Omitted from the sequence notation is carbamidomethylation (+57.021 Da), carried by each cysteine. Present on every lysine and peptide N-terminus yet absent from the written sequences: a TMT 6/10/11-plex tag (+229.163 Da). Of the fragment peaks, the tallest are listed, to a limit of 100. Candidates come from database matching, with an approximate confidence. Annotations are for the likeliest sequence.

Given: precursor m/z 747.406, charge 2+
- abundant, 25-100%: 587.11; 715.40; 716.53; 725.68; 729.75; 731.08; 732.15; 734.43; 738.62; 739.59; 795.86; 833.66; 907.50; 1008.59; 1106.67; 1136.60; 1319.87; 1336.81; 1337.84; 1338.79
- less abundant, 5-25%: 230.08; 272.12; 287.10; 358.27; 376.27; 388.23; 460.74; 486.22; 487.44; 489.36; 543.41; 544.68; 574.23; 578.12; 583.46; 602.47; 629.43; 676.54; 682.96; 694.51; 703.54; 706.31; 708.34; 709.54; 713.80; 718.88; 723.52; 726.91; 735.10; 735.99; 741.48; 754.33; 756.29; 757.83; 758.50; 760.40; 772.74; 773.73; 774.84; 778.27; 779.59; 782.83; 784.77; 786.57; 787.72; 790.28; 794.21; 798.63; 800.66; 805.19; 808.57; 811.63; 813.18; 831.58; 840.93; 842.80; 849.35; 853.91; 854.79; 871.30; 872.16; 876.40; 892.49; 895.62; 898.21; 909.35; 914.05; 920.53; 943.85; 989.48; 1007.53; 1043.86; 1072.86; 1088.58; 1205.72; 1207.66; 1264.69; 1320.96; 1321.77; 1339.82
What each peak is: 738.62 parent-H2O 2+; 734.43 b5; 716.53 b5-H2O; 907.50 y7; 1136.60 y9; 1319.87 b10; 1008.59 y8; 1106.67 b8; 1205.72 b9; 486.22 b3; 1088.58 b8-H2O; 920.53 b6; 1007.53 b7; 574.23 y5; 989.48 b7-H2O; 760.40 y6; 1207.66 y10; 358.27 b2; 1320.96 b10 M+1; 287.10 b1; 272.12 y2-NH3; 892.49 a6; 388.23 y3
Rank 1: GAQTFWSVVNR
Match confidence: 99%
Modified residues: only the fixed ones | Molecular formula: C65[13C]4H105N18[15N]O18 | Monoisotopic mass: 1492.7990 Da | Matched intensity: 31% | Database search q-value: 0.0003 | Protein match: Huntingtin-interacting protein 1 (HIP1, O00291) | Position in protein: 72-82 | Organism: Homo sapiens | Neutral mass: 1492.797 Da | Stretches of unproven order: none

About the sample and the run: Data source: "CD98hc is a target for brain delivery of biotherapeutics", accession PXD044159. The specimen is from Homo sapiens. The enzyme used for digestion was trypsin. Spectra were recorded on Orbitrap Fusion using CID fragmentation. The fragment scans are low resolution (about ±0.5 m/z).